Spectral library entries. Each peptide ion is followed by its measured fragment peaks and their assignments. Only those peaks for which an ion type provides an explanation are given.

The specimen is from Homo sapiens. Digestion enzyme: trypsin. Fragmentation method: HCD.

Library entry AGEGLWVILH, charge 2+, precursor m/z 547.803
129.066   37 (b2)
143.118   9 (int GL-CO)
156.077   100 (y1)
159.077   9 (int GE-CO)
159.092   28 (Imm-W)
169.061   3 (int GE-H2O)
171.113   4 (int GL)
187.071   46 (int GE)
213.159   4 (int VI)
230.113   7 (a3)
244.093   29 (int GEG)
251.150   6 (y2-H2O)
258.108   17 (b3)
258.160   10 (int WV-CO)
269.161   72 (y2)
286.155   26 (int WV)
297.120   3 (b4-H2O)
300.175   6 (int LW)
315.130   29 (b4)
334.200   4 (y5++)
357.193   15 (int GLW)
382.246   45 (y3)
383.244   6 (y3 M+1)
399.239   32 (int LWV)
400.217   33 (a5)
410.203   6 (b5-H2O)
428.213   6 (b5)
456.260   20 (int GLWV)
481.313   45 (y4)
503.279   5 (y9-H2O++)
512.323   10 (int LWVI)
538.799   4 (precursor-H2O++)
586.299   4 (a6)
614.289   4 (b6)
667.393   63 (y5)
695.353   3 (b7-H2O)
713.365   3 (b7)
780.476   11 (y6)
837.498   32 (y7)
966.540   4 (y8)
1023.563   8 (y9)
Match confidence: almost certain, 99%

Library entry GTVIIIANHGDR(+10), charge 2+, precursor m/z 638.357
131.082   3 (a2)
141.066   3 (b2-H2O)
159.077   9 (b2)
173.129   1 (int TV-CO)
185.127   13 (y1)
185.165   8 (int VI-CO)
199.181   11 (int II-CO)
201.124   2 (int TV)
213.160   7 (int VI)
227.176   9 (int II)
230.150   2 (a3)
240.134   96 (b3-H2O)
258.145   41 (b3)
314.208   1 (int TVI)
326.244   2 (int VII)
340.161   4 (y6++)
340.258   1 (int III)
343.234   17 (a4)
353.219   5 (b4-H2O)
357.175   7 (y3)
371.229   47 (b4)
396.703   13 (y7++)
453.245   17 (y8++)
456.319   6 (a5)
466.303   5 (b5-H2O)
484.313   15 (b5)
494.235   9 (y4)
501.275   1 (y9-NH3++)
509.787   17 (y9++)
559.322   5 (y10++)
597.396   2 (b6)
608.278   20 (y5)
629.353   2 (precursor-H2O++)
679.315   64 (y6)
792.399   100 (y7)
905.483   97 (y8)
1000.548   1 (y9-H2O)
1018.568   39 (y9)
1117.636   4 (y10)
Match confidence: almost certain, 99%

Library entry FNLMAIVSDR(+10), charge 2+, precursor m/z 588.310
120.081   27 (Imm-F)
159.113   3 (int VS-CO)
169.097   10 (int VS-H2O)
185.127   21 (y1)
187.107   3 (int VS)
200.139   7 (int NL-CO)
217.137   7 (int LM-CO)
228.134   5 (int NL)
234.124   12 (a2)
245.092   14 (b2-NH3)
245.130   5 (int LM)
262.119   100 (b2)
316.168   4 (int LMA)
358.176   4 (b3-NH3)
375.203   26 (b3)
387.186   11 (y3)
486.255   25 (y4)
599.339   34 (y5)
670.376   84 (y6)
801.417   69 (y7)
914.501   44 (y8)
1028.543   10 (y9)
Match confidence: almost certain, 99%

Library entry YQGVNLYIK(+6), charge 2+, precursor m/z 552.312
135.122   4 (y1-H2O)
136.076   100 (Imm-Y)
136.106   4 (y1-NH3)
153.133   12 (y1)
228.135   4 (int NL)
249.160   10 (int LY-CO)
264.134   3 (a2)
266.217   8 (y2)
271.140   8 (int GVN)
275.103   8 (b2-NH3)
277.155   3 (int LY)
292.129   13 (b2)
327.206   3 (int VNL)
349.151   4 (b3)
384.224   10 (int GVNL)
429.280   10 (y3)
542.367   3 (y4)
656.409   7 (y5)
812.497   46 (y7)
923.528   17 (y8-NH3)
940.556   7 (y8)
Match confidence: almost certain, 99%

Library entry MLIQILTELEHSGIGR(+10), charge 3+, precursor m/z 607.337
185.128   11 (y1)
187.144   4 (int LT-CO)
197.128   9 (int LT-H2O)
199.180   21 (int LI-CO)
215.140   5 (int LT)
217.137   100 (a2)
224.140   4 (y2-H2O)
225.124   5 (y2-NH3)
227.175   11 (int LI)
231.097   4 (int TE)
242.150   56 (y2)
245.132   65 (b2)
318.678   6 (y6++)
326.173   4 (int LTE-H2O)
344.185   4 (int LTE)
355.234   21 (y3)
358.215   12 (b3)
412.260   7 (y4)
457.272   5 (int ILTE)
482.267   4 (y5-NH3)
486.281   6 (b4)
499.285   16 (y5)
504.269   5 (y9++)
554.784   28 (y10++)
602.332   5 (y11-H2O++)
611.327   30 (y11++)
636.343   23 (y6)
658.876   4 (y12-H2O++)
667.867   34 (y12++)
722.893   17 (y13-H2O++)
723.384   33 (y13-NH3++)
731.897   17 (y13++)
765.386   23 (y7)
788.442   10 (y14++)
878.471   17 (y8)
1007.520   16 (y9)
Match confidence: almost certain, 99%